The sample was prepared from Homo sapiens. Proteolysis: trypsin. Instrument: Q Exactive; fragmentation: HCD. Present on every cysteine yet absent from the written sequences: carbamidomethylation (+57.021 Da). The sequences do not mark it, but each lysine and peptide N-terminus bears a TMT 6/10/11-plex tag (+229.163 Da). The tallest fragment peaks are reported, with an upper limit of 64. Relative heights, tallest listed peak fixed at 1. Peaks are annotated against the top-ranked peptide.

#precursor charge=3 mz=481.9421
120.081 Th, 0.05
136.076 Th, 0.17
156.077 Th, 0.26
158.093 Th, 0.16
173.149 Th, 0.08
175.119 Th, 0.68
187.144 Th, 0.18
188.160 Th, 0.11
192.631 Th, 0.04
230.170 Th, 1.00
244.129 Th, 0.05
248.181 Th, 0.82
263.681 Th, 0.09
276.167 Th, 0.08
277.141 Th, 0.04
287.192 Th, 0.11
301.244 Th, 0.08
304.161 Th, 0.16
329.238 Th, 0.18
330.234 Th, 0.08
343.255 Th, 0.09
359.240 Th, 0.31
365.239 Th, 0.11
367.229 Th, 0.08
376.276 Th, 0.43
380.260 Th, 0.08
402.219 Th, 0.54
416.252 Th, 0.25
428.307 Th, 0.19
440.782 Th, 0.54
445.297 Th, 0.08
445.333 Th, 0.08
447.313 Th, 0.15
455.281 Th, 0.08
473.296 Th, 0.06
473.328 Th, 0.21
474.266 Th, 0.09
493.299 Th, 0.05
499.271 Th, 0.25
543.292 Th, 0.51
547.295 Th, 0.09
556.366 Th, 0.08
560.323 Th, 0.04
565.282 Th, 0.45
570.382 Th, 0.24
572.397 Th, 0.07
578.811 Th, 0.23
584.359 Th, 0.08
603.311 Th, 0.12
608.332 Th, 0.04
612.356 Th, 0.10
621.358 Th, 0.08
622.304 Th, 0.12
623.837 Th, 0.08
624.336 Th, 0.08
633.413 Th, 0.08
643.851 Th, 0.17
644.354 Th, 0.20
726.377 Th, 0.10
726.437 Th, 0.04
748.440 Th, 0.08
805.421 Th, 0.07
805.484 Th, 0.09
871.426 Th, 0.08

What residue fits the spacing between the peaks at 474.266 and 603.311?
It works out to 129.045, which fits glutamate (E) (residue mass 129.043).

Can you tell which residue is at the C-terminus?
Arginine (R).

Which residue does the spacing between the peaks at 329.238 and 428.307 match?
For a gap of 99.069, the match is valine (V), with residue mass 99.068.

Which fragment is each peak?
230.17 (whole tag); 175.12 (y1); 543.29 (b7^2); 359.24 (y3); 578.81 (b8^2); 428.31 (b2); 329.24 (b1); 158.09 (y1-NH3); 603.31 (y5); 474.27 (y4); 556.37 (b3); 301.24 (a1); 871.43 (y7-NH3)

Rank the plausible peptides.
1. VVQEREDALR (high, 99%)

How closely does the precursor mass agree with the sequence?
0.0 ppm, based on a calculated m/z of 481.9421.

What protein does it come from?
Large ribosomal subunit protein uL29m (MRPL47, Q9HD33), residues 145 to 154.

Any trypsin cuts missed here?
1, C-terminal to R5.

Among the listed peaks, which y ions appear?
y1, y3, y4 and y5.